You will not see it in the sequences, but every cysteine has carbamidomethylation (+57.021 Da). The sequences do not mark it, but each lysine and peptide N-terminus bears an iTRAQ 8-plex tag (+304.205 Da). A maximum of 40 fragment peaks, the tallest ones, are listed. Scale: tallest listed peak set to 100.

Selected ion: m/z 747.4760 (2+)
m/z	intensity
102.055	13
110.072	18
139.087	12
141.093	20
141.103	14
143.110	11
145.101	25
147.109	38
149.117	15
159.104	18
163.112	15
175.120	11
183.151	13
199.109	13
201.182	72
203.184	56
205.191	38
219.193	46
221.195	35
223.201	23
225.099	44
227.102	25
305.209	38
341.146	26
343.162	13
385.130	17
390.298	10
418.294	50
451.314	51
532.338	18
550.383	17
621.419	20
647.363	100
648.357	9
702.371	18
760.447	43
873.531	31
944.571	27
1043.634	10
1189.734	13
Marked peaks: 451.314 -> y1 +K, 550.383 -> y2 +V, 621.419 -> y3 +A, 418.294 -> b1 +I, 532.338 -> b2 +N, 647.363 -> b3 +D, 760.447 -> b4 +I, 873.531 -> b5 +I, 944.571 -> b6 +A, 1043.634 -> b7 +V, 390.298 -> a1, 343.162 -> internal-NDI, 305.209 -> cleaved tag
Possible peptides: {"INDIIAVK": "near certain, 99%"}
Chemical formula: C54[13C]14H120N16[15N]2O18; Calculated mass: 1492.9438 Da; Error: -4.3 ppm; Share of listed intensity explained: 39%; Neutral mass: 1492.937 Da; Order not fixed by the main ion series: none

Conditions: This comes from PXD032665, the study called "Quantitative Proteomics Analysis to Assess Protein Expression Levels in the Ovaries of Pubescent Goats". This one is from Capra hircus. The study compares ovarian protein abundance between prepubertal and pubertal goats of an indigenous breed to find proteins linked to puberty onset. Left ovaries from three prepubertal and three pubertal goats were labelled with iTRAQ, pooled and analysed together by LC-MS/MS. The sample: strain: Anhui white goat; material: ovary; itraq mix: prepubertal and pubertal ovaries. Cleavage enzyme: trypsin. Recorded on Q Exactive HF.